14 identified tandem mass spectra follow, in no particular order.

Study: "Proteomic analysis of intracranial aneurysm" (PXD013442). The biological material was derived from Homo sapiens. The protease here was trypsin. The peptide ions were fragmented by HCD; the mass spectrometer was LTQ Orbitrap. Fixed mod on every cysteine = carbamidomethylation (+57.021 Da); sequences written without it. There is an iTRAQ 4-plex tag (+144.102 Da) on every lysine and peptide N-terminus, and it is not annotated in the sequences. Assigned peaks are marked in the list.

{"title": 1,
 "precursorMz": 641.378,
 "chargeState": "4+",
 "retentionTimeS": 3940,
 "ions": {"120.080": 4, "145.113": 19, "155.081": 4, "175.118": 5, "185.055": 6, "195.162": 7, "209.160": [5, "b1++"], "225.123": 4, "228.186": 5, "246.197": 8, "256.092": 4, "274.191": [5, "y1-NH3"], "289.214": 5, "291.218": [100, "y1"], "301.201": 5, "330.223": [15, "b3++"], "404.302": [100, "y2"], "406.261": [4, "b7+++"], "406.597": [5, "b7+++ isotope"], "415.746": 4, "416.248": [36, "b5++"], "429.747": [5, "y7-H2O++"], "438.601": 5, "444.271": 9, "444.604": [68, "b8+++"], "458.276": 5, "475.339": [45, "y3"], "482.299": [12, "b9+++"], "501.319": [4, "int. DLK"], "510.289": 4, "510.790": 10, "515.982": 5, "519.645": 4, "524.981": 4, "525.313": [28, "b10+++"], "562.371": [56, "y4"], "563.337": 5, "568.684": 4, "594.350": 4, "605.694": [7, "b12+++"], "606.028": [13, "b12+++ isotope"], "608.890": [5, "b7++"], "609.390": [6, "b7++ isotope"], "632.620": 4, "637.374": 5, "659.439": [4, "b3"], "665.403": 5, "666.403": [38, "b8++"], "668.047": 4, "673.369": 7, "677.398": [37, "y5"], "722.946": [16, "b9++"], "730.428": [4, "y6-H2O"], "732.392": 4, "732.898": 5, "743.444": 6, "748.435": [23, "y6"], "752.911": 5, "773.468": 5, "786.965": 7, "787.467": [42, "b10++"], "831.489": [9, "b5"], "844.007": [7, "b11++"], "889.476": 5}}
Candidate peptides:
  KLEGDLKDLELQADSAIK - firm, 99%
Mods: only the fixed ones; Calculated monoisotopic mass: 2561.4763 Da; Measured neutral mass: 2561.483 Da

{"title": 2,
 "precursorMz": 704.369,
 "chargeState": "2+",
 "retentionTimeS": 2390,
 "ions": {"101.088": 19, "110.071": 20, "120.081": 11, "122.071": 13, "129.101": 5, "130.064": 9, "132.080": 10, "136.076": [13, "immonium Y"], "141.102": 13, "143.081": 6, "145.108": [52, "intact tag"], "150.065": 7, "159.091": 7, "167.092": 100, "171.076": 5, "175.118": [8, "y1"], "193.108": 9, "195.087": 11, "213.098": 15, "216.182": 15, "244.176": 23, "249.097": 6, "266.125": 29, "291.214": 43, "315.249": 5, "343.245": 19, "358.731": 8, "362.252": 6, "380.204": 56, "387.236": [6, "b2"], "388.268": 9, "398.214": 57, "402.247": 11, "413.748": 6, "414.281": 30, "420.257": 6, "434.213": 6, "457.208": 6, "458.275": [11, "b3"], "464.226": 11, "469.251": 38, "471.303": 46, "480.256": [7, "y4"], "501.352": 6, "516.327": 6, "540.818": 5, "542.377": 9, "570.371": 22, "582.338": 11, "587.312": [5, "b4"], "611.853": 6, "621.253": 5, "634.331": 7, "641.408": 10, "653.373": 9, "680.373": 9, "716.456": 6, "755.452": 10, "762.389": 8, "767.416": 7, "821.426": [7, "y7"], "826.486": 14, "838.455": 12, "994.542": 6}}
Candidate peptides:
  LEAENNLAAYR - good, 90%
Mods: only the fixed ones; Calculated monoisotopic mass: 1406.7276 Da; Measured neutral mass: 1406.723 Da

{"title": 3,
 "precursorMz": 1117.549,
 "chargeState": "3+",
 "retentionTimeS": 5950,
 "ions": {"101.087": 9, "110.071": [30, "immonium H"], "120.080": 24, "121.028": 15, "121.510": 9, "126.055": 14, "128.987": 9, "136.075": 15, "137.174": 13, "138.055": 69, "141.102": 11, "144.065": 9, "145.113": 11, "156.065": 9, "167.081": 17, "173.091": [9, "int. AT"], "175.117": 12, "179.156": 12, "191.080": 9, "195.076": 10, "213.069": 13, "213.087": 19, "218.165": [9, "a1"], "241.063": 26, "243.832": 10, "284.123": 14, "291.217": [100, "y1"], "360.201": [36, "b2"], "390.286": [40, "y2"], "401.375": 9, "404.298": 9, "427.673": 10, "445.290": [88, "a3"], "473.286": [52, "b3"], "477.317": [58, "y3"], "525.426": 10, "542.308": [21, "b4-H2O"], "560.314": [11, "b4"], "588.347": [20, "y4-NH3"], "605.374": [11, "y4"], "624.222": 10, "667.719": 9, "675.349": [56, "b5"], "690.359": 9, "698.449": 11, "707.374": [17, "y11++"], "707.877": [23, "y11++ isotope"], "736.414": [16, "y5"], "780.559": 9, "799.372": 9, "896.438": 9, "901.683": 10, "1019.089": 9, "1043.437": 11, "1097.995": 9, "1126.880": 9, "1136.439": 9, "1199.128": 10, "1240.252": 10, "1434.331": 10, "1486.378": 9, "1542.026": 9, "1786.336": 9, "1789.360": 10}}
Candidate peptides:
  TNISDEESEQATEM(ox)LVHNAQNLMQSVK - good, 90%
Mods: oxidation on M14; Calculated monoisotopic mass: 3349.6010 Da; Measured neutral mass: 3349.625 Da

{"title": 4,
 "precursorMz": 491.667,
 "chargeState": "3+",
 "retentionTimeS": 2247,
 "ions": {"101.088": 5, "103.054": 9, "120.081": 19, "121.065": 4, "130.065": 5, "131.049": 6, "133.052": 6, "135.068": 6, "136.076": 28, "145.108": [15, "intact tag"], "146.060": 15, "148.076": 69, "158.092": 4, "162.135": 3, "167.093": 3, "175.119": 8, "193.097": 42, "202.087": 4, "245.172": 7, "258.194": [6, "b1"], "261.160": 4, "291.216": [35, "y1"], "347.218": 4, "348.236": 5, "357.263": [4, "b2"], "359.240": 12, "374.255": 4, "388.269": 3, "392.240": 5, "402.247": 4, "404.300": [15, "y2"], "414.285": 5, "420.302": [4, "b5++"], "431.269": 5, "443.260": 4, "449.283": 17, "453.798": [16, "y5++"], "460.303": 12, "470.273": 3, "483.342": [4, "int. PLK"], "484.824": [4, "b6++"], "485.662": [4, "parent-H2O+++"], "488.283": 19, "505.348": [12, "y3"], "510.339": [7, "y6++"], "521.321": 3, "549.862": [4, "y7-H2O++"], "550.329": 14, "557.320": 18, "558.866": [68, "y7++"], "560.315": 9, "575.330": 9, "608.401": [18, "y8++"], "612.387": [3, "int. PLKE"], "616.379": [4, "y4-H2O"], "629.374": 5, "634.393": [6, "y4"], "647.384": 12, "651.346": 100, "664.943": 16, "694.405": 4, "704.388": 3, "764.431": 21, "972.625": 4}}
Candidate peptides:
  LVPLKETIK - firm, 99%
Mods: only the fixed ones; Calculated monoisotopic mass: 1471.9703 Da; Measured neutral mass: 1471.979 Da

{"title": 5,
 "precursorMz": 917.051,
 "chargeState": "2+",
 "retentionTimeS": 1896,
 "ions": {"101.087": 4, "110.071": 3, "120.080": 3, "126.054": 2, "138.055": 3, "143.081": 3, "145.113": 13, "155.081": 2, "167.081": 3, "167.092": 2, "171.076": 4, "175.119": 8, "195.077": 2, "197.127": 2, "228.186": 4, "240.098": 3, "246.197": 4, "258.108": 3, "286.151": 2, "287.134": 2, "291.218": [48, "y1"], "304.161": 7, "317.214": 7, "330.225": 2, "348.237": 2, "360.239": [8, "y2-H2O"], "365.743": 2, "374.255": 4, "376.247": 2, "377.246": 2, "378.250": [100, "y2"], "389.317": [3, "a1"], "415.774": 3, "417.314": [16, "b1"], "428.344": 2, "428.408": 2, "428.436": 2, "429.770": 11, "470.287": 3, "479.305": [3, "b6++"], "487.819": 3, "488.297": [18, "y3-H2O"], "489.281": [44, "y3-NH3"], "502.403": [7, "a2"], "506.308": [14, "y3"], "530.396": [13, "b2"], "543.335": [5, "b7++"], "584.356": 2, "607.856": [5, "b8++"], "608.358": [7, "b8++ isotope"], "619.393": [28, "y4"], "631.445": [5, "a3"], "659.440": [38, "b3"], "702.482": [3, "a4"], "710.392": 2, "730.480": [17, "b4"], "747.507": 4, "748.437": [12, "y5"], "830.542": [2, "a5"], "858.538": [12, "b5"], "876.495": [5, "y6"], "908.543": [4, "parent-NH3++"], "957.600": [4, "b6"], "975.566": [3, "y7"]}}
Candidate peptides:
  KLEAQVQELQSK - good, 90%
Mods: only the fixed ones; Calculated monoisotopic mass: 1832.0733 Da; Measured neutral mass: 1832.087 Da

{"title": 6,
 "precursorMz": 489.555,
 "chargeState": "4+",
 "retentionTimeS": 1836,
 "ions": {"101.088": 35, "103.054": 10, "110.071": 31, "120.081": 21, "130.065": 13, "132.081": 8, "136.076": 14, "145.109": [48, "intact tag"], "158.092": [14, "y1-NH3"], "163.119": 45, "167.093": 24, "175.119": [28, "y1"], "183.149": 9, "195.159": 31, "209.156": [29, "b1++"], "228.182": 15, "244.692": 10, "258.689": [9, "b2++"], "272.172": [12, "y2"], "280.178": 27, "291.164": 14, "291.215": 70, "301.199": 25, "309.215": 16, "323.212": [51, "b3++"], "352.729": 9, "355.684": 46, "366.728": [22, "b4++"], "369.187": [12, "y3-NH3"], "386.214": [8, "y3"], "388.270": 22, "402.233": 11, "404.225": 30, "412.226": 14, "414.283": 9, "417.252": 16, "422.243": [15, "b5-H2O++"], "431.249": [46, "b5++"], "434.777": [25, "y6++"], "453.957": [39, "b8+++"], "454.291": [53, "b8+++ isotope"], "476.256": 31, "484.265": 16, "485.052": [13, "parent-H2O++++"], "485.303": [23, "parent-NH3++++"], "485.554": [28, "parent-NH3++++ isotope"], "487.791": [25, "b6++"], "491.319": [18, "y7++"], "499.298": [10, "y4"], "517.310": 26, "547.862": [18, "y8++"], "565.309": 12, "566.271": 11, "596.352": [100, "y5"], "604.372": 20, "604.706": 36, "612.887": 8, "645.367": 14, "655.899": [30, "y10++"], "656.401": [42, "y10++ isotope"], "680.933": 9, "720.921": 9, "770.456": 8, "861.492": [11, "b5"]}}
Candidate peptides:
  KVESELIKPINPR - firm, 99%
Mods: only the fixed ones; Calculated monoisotopic mass: 1954.1941 Da; Measured neutral mass: 1954.191 Da

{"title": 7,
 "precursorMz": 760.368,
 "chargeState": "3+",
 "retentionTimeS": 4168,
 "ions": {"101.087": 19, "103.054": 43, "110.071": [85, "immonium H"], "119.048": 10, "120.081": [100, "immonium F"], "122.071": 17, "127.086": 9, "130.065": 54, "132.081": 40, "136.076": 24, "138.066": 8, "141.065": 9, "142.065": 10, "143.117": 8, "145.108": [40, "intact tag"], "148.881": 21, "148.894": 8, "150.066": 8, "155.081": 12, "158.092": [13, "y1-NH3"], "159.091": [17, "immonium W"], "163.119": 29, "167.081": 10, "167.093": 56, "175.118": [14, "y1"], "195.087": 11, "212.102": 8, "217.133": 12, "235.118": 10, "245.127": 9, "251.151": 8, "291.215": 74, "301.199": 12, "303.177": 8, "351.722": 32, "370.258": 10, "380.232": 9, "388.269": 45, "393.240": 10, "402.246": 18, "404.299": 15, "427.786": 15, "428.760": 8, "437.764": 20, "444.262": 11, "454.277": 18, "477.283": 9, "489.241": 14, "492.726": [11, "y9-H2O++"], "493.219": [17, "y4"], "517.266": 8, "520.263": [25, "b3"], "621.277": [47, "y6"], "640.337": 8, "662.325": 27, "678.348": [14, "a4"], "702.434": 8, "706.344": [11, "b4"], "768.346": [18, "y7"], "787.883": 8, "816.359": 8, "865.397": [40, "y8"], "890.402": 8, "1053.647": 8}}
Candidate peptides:
  FNNWGGSLSLGHPFGATGCR - good, 90%
Mods: only the fixed ones; Calculated monoisotopic mass: 2278.0824 Da; Measured neutral mass: 2278.082 Da

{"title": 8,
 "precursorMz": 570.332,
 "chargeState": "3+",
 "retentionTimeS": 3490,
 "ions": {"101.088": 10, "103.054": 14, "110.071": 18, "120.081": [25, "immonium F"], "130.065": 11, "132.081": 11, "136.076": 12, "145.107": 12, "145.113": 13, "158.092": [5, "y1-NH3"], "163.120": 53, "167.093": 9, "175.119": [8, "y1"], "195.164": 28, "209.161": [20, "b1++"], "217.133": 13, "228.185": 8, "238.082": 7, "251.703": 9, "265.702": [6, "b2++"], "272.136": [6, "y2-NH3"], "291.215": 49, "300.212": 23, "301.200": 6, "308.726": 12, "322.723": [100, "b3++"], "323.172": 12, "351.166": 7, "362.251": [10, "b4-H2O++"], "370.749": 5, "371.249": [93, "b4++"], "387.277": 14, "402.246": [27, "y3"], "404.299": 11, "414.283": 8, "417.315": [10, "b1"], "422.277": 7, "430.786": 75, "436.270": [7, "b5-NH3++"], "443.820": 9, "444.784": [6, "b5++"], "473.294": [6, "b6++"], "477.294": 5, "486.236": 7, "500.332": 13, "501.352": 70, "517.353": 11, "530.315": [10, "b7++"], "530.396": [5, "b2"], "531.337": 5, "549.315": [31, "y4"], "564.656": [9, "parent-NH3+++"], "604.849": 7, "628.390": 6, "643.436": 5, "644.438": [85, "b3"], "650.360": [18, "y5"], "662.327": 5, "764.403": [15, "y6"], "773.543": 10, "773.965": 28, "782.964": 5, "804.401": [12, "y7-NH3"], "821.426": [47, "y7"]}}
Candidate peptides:
  KLNPFGNTFLNR - firm, 99%
Mods: only the fixed ones; Calculated monoisotopic mass: 1707.9664 Da; Measured neutral mass: 1707.974 Da

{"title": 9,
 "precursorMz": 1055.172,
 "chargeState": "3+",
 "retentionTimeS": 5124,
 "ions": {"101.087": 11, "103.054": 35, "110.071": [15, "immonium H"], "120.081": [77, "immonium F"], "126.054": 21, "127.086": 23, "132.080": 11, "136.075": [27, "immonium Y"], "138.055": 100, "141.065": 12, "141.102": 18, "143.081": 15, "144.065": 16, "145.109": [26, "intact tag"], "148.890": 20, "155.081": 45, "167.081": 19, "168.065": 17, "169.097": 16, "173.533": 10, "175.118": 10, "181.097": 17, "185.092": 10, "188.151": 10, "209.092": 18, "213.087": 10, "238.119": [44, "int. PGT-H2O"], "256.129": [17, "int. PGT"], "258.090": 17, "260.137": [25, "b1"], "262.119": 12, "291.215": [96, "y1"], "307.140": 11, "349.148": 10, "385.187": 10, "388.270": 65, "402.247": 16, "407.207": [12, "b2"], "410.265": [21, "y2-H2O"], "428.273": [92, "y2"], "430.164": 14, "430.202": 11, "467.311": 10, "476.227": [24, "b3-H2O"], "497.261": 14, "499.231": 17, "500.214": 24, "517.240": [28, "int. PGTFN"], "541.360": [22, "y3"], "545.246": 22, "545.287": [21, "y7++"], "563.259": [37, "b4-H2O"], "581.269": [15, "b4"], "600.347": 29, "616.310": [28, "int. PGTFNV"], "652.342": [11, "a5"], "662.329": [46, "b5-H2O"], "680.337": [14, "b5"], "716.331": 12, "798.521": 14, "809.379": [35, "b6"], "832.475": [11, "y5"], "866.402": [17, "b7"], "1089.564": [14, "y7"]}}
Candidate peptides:
  DFSSVEGVSMEPGTFNVFPCYQLHK - good, 90%
Mods: only the fixed ones; Calculated monoisotopic mass: 3162.5034 Da; Measured neutral mass: 3162.494 Da

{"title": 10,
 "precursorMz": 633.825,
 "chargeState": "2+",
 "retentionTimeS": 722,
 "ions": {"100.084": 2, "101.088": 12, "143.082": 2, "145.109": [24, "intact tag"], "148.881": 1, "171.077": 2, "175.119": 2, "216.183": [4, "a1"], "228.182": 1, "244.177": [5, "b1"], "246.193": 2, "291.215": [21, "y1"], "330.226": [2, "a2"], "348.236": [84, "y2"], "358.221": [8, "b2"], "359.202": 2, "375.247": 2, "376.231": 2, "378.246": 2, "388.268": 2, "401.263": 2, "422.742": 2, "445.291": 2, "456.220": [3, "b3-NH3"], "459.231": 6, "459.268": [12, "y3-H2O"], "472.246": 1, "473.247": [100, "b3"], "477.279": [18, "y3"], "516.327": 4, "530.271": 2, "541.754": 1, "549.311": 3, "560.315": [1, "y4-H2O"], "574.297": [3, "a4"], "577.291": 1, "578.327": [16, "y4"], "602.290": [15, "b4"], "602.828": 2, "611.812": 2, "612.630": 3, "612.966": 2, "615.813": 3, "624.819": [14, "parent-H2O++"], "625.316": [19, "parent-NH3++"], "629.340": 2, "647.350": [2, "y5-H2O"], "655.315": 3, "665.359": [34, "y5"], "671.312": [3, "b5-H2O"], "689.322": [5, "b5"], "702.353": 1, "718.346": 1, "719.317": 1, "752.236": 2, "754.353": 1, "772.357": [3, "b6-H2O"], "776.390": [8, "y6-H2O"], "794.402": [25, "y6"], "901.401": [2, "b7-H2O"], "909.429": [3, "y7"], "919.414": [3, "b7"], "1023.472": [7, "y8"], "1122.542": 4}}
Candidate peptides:
  VNDESTEGK - firm, 99%
Mods: only the fixed ones; Calculated monoisotopic mass: 1265.6343 Da; Measured neutral mass: 1265.635 Da

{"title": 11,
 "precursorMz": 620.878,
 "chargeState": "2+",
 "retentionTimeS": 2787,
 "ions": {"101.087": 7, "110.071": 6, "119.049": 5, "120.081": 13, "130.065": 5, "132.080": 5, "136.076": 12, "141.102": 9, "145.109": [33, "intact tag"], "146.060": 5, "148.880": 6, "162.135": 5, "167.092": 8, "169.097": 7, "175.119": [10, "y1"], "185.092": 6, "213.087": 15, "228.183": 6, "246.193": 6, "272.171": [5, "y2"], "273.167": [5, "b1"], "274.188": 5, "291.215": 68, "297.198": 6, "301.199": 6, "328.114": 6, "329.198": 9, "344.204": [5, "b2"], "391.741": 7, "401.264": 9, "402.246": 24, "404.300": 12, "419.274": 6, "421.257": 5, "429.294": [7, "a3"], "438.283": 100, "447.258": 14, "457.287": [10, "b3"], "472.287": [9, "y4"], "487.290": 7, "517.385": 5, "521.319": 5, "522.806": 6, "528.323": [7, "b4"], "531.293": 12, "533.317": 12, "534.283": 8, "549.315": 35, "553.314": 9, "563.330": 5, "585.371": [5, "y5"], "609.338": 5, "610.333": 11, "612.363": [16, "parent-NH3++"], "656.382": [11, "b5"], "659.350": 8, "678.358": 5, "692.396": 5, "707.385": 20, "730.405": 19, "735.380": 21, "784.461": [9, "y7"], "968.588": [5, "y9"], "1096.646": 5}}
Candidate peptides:
  QALAQISLPR - good, 90%
Mods: only the fixed ones; Calculated monoisotopic mass: 1239.7421 Da; Measured neutral mass: 1239.741 Da

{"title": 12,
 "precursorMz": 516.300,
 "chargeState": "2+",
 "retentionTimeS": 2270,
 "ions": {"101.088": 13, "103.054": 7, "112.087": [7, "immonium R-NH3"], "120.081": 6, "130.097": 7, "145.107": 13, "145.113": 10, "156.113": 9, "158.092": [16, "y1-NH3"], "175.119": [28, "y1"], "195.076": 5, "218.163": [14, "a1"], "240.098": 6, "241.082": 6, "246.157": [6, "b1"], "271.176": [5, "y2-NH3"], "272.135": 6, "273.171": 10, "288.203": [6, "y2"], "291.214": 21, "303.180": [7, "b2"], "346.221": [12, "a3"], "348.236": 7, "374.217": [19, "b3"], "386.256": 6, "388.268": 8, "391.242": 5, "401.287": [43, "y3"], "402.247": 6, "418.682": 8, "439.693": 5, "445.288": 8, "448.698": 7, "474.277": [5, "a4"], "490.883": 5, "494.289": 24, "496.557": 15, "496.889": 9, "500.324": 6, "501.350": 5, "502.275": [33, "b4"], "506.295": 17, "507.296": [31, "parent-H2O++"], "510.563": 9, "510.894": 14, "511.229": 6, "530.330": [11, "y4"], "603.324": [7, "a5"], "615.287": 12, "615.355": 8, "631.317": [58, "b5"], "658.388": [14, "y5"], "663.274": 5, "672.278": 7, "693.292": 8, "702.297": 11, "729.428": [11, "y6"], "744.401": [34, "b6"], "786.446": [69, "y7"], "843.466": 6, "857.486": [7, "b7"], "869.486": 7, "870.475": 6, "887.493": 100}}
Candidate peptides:
  TGAQELLR - firm, 99%
Mods: only the fixed ones; Calculated monoisotopic mass: 1030.5893 Da; Measured neutral mass: 1030.585 Da

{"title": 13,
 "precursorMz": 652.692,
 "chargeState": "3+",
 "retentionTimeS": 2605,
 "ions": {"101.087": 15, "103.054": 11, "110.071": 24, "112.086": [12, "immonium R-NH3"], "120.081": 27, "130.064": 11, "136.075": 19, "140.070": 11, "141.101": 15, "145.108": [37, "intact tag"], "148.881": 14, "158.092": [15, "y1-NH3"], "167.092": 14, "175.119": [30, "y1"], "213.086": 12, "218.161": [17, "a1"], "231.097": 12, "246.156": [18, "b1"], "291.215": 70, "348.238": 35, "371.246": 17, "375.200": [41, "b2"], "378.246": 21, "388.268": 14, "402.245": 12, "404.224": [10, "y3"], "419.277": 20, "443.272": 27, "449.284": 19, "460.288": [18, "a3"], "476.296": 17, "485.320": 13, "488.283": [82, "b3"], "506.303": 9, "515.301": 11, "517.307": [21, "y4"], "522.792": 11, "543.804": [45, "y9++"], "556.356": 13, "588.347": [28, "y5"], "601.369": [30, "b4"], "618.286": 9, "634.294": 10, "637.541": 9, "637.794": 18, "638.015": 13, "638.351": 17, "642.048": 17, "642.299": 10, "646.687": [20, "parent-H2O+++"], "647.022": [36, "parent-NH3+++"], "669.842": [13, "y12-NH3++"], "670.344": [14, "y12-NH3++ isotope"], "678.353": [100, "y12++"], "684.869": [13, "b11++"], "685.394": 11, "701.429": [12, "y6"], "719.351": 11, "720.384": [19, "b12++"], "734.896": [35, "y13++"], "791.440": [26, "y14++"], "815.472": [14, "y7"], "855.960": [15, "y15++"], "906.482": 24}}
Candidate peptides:
  TELLPGDRDNLAIQTR - firm, 99%
Mods: only the fixed ones; Calculated monoisotopic mass: 1955.0558 Da; Measured neutral mass: 1955.054 Da

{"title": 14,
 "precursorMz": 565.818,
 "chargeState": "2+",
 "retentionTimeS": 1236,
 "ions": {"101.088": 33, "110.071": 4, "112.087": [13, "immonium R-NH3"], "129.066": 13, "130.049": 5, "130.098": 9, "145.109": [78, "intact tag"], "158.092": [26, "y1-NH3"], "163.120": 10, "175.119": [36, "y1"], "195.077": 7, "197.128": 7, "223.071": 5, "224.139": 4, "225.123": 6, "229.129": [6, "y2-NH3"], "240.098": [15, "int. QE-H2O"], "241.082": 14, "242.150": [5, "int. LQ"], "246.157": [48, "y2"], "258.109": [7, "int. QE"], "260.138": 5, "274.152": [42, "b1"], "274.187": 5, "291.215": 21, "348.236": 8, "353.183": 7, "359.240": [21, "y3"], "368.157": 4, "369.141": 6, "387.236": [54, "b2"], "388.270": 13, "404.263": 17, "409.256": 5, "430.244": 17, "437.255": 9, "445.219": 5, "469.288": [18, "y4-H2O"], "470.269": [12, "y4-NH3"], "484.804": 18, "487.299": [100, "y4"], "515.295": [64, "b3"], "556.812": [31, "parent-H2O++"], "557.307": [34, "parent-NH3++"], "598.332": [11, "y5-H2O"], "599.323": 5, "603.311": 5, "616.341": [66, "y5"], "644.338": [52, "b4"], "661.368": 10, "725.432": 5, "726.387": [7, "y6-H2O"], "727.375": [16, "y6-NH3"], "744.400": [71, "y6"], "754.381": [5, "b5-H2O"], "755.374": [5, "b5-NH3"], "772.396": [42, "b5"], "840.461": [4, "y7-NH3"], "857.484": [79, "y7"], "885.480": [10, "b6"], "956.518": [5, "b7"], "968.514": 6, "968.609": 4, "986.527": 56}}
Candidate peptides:
  ELQEQLAR - firm, 99%
Mods: only the fixed ones; Calculated monoisotopic mass: 1129.6213 Da; Measured neutral mass: 1129.621 Da